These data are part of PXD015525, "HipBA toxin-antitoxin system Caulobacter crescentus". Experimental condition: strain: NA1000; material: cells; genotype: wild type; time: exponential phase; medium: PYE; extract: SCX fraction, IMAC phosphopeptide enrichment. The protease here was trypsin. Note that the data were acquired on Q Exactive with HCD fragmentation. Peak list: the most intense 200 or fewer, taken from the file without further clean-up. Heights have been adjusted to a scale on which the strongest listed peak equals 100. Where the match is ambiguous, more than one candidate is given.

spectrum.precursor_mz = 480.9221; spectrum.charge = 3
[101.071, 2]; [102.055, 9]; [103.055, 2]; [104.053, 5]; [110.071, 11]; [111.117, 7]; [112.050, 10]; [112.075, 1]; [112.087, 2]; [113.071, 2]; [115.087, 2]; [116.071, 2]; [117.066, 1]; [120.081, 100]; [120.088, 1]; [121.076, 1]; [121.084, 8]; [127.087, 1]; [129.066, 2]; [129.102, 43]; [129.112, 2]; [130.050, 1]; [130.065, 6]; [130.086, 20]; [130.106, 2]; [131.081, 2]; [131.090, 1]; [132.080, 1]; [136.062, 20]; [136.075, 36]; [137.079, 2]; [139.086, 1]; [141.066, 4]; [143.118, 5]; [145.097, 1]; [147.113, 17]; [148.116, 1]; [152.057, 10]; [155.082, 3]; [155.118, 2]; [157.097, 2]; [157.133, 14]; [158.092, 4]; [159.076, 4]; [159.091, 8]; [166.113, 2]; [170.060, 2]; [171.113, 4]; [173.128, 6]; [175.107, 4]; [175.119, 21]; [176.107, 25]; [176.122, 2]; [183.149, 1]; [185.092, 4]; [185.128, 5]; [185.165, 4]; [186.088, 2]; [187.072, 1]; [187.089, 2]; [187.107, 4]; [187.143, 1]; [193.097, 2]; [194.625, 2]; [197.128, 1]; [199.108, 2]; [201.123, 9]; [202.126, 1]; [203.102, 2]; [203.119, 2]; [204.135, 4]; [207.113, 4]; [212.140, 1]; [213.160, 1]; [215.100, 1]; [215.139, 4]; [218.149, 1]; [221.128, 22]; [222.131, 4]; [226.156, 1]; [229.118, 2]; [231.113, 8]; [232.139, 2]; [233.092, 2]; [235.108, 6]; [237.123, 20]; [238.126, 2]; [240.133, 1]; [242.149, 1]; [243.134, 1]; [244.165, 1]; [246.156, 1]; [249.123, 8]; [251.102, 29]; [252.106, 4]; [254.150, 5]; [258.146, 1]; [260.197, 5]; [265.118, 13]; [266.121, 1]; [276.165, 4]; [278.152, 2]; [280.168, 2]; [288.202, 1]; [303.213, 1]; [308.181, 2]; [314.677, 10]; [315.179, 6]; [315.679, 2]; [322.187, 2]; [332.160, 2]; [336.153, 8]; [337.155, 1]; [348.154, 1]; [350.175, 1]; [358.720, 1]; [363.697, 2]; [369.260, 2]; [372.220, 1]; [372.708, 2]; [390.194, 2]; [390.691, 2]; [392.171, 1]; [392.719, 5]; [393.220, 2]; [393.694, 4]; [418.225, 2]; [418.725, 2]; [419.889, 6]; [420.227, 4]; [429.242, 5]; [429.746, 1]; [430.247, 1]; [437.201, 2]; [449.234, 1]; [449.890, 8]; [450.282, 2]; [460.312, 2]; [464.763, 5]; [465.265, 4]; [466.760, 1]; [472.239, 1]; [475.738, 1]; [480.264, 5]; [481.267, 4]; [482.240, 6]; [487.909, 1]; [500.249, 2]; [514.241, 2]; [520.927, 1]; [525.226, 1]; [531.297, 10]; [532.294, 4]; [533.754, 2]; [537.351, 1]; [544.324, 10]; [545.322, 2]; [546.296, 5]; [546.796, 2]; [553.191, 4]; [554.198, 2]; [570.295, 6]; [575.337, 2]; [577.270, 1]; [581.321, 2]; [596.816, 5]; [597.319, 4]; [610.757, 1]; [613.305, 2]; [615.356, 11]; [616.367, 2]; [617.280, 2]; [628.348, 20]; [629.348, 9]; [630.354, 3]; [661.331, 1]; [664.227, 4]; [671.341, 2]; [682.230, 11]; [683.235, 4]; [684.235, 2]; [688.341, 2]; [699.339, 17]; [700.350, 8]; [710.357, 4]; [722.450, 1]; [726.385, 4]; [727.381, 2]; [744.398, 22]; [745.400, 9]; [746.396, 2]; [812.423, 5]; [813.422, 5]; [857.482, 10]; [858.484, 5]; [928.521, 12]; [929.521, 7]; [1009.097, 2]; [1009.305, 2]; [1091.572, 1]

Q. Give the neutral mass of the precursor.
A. It comes to 1439.744 Da, via (m/z − 1.00728) × 3.

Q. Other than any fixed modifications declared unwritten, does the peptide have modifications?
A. No, none.

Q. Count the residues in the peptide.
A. 13 residues.

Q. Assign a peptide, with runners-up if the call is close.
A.
1. FTTYAIEAPRGSK	0.99

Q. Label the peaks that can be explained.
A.
mz,ion
102.055,imm. E
112.087,imm. R-NH3
120.081,imm. F
121.084,imm. F isotope
129.102,y1-H2O
129.112,imm. R
130.086,y1-NH3
131.090,y1-NH3 isotope
136.075,imm. Y
137.079,imm. Y isotope
147.113,y1
148.116,y1 isotope
221.128,a2
222.131,a2 isotope
231.113,b2-H2O
249.123,b2
308.181,y6++
332.160,b3-H2O
336.153,internal-TYA
337.155,internal-TYA isotope
350.175,b3
363.697,y7-H2O++
372.708,y7++
429.242,y8++
429.746,y8++ isotope
430.247,y8++ 2nd isotope
437.201,internal-TTYA
464.763,y9++
465.265,y9++ isotope
544.324,y5
545.322,y5 isotope
546.296,y10++
546.796,y10++ isotope
596.816,y11++
597.319,y11++ isotope
615.356,y6
726.385,y7-H2O
744.398,y7
745.400,y7 isotope
746.396,y7 2nd isotope
857.482,y8
858.484,y8 isotope
928.521,y9
929.521,y9 isotope
1091.572,y10